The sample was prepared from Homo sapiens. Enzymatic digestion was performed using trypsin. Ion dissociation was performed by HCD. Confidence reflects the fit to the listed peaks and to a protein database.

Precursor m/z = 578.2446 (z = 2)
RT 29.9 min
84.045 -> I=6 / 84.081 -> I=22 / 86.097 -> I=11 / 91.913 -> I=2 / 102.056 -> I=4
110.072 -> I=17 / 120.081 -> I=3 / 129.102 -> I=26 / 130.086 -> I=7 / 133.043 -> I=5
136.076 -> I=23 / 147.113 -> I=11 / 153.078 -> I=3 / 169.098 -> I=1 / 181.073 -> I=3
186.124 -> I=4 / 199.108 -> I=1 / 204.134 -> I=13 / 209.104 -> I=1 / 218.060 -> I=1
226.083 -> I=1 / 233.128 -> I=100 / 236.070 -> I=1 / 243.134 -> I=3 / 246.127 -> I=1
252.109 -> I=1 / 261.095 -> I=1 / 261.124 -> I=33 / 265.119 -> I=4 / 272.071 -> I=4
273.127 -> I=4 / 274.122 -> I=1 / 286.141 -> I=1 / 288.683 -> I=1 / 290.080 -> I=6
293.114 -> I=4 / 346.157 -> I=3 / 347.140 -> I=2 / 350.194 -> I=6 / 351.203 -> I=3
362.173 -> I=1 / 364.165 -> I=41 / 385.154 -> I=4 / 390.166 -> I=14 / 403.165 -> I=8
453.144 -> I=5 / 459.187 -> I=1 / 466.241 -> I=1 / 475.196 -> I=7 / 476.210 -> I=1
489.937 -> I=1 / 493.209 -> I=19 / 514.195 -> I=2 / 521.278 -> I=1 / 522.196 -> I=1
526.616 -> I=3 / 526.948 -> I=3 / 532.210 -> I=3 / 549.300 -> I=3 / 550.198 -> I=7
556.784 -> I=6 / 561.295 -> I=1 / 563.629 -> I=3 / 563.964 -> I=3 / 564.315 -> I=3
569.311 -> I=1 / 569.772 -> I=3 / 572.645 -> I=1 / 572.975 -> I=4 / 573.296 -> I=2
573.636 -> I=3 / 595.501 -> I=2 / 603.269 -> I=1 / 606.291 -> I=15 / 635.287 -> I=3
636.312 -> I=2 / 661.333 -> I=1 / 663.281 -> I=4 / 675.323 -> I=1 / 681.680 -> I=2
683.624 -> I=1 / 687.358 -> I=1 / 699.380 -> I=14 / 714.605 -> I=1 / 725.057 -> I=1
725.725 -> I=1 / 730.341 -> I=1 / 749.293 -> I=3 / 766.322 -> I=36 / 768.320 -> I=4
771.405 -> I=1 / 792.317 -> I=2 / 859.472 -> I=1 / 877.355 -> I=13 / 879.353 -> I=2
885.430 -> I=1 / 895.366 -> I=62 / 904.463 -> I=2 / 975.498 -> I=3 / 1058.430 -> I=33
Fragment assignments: 84.05 immonium E-H2O, 84.08 immonium K-NH3, 86.10 immonium L/I, 102.06 immonium E, 129.10 y1-H2O, 130.09 y1-NH3, 133.04 immonium C(cam), 136.08 immonium Y, 147.11 y1, 186.12 y2-H2O, 204.13 y2, 218.06 C[Carbamidomethyl]G internal, 233.13 a2, 243.13 LE internal, 246.13 C[Carbamidomethyl]L-CO internal, 261.12 b2, 265.12 YE-CO internal, 272.07 EC[Carbamidomethyl]-H2O internal, 274.12 C[Carbamidomethyl]L internal, 290.08 EC[Carbamidomethyl] internal, 293.11 YE internal, 346.16 y3-H2O, 347.14 y3-NH3, 362.17 a3, 364.17 y3, 385.15 EC[Carbamidomethyl]L-H2O internal, 390.17 b3, 403.17 EC[Carbamidomethyl]L internal, 453.14 YEC[Carbamidomethyl] internal, 475.20 y4-H2O, 493.21 y4, 532.21 EC[Carbamidomethyl]LE internal, 550.20 b4, 606.29 y5, 635.29 a5, 663.28 b5, 749.29 y6-NH3, 766.32 y6, 792.32 b6, 877.36 y7-H2O, 895.37 y7, 1058.43 y8
Candidates: {"PYEC[Carbamidomethyl]LEC[Carbamidomethyl]GK": 0.80, "PYQ[Deamidated]C[Carbamidomethyl]IEC[Carbamidomethyl]GK": 0.10}
Different peptides fit this precursor.